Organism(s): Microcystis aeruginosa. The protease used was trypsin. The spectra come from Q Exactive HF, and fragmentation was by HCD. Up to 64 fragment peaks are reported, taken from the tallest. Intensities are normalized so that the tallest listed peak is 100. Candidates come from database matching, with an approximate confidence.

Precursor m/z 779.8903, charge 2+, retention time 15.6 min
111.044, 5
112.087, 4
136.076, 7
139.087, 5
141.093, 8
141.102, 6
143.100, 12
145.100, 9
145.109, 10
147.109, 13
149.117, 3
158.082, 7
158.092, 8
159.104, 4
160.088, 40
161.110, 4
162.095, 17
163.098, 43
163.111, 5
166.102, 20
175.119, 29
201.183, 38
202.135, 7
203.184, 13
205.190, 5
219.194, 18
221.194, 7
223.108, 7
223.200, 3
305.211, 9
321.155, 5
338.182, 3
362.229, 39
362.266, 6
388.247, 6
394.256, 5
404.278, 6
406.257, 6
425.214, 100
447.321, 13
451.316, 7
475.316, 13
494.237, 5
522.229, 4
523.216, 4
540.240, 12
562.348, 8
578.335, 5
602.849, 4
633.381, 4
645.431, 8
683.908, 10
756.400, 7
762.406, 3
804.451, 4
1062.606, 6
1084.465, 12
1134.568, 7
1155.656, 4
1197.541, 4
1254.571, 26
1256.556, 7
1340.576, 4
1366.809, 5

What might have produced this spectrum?
[iTRAQ8plex]-GISAGNSQN[Deamidated]SYR
ID confidence: 99%

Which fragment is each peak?
112.087  immonium R-NH3
136.076  immonium Y
158.092  y_1-NH3
175.119  y_1
305.211  intact tag
321.155  y_2-NH3
338.182  y_2
362.229  b_1
425.214  y_3
447.321  a_2
475.316  b_2
522.229  y_4-H2O
523.216  y_4-NH3
540.240  y_4
562.348  b_3
633.381  b_4
804.451  b_6
1084.465  y_10
1134.568  b_9
1197.541  y_11

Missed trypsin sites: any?
Missed sites: 0.